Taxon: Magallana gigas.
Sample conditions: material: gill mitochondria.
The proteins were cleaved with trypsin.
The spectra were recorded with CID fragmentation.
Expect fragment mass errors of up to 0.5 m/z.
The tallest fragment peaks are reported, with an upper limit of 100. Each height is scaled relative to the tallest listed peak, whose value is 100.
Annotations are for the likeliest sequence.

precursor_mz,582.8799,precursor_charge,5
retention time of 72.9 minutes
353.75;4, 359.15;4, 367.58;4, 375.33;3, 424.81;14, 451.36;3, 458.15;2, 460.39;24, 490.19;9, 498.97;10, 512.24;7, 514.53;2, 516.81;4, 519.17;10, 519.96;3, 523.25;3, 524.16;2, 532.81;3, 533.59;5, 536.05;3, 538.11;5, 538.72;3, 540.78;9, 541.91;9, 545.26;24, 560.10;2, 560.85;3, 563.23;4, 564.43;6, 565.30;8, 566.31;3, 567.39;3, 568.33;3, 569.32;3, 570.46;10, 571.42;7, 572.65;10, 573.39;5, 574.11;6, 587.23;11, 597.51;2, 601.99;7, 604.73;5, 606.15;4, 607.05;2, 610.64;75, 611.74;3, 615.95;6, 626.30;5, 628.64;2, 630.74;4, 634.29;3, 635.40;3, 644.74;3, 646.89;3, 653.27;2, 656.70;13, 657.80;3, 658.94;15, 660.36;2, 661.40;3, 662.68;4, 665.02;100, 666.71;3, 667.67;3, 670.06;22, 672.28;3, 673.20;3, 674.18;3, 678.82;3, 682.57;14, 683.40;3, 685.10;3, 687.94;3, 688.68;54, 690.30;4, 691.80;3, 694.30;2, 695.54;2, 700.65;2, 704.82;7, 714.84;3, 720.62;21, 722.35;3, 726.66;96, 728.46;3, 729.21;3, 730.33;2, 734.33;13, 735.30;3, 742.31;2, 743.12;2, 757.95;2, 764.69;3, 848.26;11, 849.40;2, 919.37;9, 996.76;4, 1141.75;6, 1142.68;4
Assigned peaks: 610.64: y15^3+, 665.02: y16^3+ +Y, 688.68: y17^3+ +A, 726.66: y18^3+ +N, 490.19: b4, 587.23: b5 +P, 734.33: b6 +F, 848.26: b7 +N, 424.81: b7^2+, 919.37: b8 +A, 460.39: b8^2+, 541.91: b9^2+ +Y, 735.30: b6 13C, 849.40: b7 13C
Best hit: M[Oxidation]NIDPFNAYTDENIWHALQHSHLK
How sure: 99%
Mods: oxidation on M1
Elemental formula: C130H188N36O39S
Calculated mass: 2909.3555 Da
Intensity explained: 51%
Observed mass: 2909.363 Da
Stretches of unproven order: M1-D4, T10-K24